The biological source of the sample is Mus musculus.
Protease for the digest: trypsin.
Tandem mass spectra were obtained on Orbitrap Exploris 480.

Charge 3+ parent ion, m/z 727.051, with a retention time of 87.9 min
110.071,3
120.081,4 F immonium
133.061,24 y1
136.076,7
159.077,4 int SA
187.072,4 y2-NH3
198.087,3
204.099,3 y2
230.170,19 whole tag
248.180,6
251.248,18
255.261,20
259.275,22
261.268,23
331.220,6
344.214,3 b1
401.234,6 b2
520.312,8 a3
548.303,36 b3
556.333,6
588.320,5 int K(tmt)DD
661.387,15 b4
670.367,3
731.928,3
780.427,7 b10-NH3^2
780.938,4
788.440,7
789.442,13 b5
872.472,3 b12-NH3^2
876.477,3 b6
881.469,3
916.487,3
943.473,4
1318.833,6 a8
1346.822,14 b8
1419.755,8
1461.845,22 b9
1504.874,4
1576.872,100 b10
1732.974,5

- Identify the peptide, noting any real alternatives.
  (tmt)-NGFIQSLK(tmt)DDPSQSAN - 99%

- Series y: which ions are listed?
  y1 and y2.